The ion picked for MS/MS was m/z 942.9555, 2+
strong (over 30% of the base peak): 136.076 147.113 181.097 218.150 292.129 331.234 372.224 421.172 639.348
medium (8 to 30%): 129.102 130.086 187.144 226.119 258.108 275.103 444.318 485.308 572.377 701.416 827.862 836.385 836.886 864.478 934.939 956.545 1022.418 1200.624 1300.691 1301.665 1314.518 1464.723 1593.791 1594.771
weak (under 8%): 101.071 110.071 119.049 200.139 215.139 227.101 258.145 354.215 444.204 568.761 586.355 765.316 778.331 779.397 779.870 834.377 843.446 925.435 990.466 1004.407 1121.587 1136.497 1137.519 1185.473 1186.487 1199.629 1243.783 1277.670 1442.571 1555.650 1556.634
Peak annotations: y1 +K at 147.113, y3 +PQ at 372.224, y4 +L at 485.308, y5 +T at 586.355, y7 +QE at 843.446, y8 +L at 956.545, y10 +N(deam)E at 1200.624, y11 +T at 1301.665, y12 +Y at 1464.723, b2 +YQ at 292.129, b3 +E at 421.172, y1-H2O at 129.102, y1-NH3 at 130.086, y2-NH3 at 258.145, y3-H2O at 354.215, b2-NH3 at 275.103, int. TL-CO at 187.144, int. TL at 215.139, int. PQ at 226.119, int. QE at 258.108, imm. Q at 101.071, imm. Y at 136.076
Top hit: YQEYTN(deam)ELQETLPQK
Certainty: 75%
Lower-ranked matches: YQEYTNELQETLPQK isolated at M+1 - 15%
Deamidation and a 13C precursor both add about 1 Da.
Organism: Homo sapiens
Precursor neutral mass: 1883.896 Da

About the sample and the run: Sample: Homo sapiens. The sample: method: Q Exactive, LC-MS/MS. Protease used: trypsin. Acquired with HCD fragmentation.